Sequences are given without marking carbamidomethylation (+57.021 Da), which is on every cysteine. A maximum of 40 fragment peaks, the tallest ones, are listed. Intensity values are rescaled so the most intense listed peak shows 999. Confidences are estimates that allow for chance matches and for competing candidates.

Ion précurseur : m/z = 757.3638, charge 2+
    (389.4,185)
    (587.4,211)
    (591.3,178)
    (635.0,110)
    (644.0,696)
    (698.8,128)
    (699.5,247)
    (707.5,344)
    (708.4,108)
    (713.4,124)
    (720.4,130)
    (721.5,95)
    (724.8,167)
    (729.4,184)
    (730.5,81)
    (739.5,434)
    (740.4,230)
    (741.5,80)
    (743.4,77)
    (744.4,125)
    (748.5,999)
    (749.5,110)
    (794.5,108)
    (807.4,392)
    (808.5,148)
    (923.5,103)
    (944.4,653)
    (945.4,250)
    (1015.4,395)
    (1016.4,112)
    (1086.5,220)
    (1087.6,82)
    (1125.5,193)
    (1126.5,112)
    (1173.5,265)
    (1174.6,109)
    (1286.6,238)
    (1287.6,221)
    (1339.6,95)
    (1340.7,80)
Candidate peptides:
1. VQLSAAHSESDVDR - 0.99
PTMs: none
Monoisotopic mass: 1512.7168 Da
Share of listed intensity explained: 76%
Bond coverage: 10 of 13
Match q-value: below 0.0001
Annotation: [(591.3, "y5"), (720.4, "y6"), (807.4, "y7"), (944.4, "y8"), (1015.4, "y9"), (1086.5, "y10"), (1173.5, "y11"), (587.4, "y11++"), (1286.6, "y12"), (644.0, "y12++"), (707.5, "b7"), (794.5, "b8"), (923.5, "b9"), (1125.5, "b11"), (1339.6, "b13"), (635.0, "y12-H2O++"), (698.8, "y13-H2O++"), (748.5, "p-H2O++"), (708.4, "b7 M+1"), (808.5, "y7 M+1"), (945.4, "y8 M+1"), (1016.4, "y9 M+1"), (1087.6, "y10 M+1"), (1126.5, "b11 M+1"), (1174.6, "y11 M+1"), (1287.6, "y12 M+1"), (1340.7, "b13 M+1")]

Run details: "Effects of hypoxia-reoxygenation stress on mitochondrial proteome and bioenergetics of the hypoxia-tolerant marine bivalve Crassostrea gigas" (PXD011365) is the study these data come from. This sample is of Magallana gigas origin. The sample: material: gill mitochondria; extract: phosphoprotein-enriched mitochondrial proteins. The proteins had been digested by trypsin. Fragment masses are of low resolution, good to about 0.5 m/z.